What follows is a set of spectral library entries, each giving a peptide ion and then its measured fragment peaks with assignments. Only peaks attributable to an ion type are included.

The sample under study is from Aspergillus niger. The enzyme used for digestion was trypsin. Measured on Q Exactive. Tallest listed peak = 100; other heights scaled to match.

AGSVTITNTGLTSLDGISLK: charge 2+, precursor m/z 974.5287
173.128   48 (internal-VT-CO)
187.143   18 (internal-TI-CO)
198.087   16 (b3-H2O)
201.122   23 (internal-VT)
215.137   16 (internal-TI)
216.097   63 (b3)
297.156   17 (b4-H2O)
347.230   39 (y3)
398.201   52 (b5-H2O)
416.213   17 (b5)
517.333   100 (y5)
632.361   20 (y6)
745.441   25 (y7)
832.480   22 (y8)
933.519   25 (y9)
1103.629   20 (y11)
1204.682   18 (y12)
1419.769   21 (y14)
How sure: 99%

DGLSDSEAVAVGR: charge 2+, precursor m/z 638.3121
173.055   35 (b2)
175.118   40 (y1)
232.139   43 (y2)
402.245   64 (y4)
572.347   72 (y6)
701.390   36 (y7)
788.425   95 (y8)
903.445   44 (y9)
990.479   100 (y10)
How sure: 99%

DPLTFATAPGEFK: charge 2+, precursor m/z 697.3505
120.081   100 (imm. F)
129.102   16 (y1-H2O)
147.112   9 (y1)
155.081   14 (internal-PG)
183.149   20 (internal-PL-CO)
185.091   32 (a2)
211.143   12 (internal-PL)
213.086   28 (b2)
249.124   8 (internal-TF)
284.123   27 (internal-PGE)
294.180   25 (y2)
308.160   15 (b3-H2O)
326.170   18 (b3)
409.206   13 (b4-H2O)
427.216   10 (b4)
431.191   18 (internal-PGEF)
577.296   71 (y5)
648.329   12 (y6)
749.374   8 (y7)
967.487   11 (y9)
How sure: 99%

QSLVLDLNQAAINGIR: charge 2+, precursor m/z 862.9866
143.117   17 (internal-GI-CO)
171.112   21 (internal-GI)
173.128   36 (internal-SL-CO)
175.119   43 (y1)
188.102   17 (a2)
198.086   55 (b2-H2O)
201.122   34 (internal-SL)
216.097   55 (b2)
229.118   17 (internal-LD)
311.170   87 (b3-H2O)
312.155   23 (b3-NH3)
328.187   16 (internal-VLD)
329.180   100 (b3)
345.223   16 (y3)
410.239   25 (b4-H2O)
411.223   36 (b4-NH3)
442.237   18 (y4-NH3)
459.265   33 (y4)
572.349   23 (y5)
638.345   17 (b6-H2O)
643.391   25 (y6)
714.419   40 (y7)
842.481   23 (y8)
956.524   66 (y9)
1069.606   81 (y10)
1184.633   87 (y11)
1297.720   80 (y12)
1396.797   26 (y13)
How sure: 99%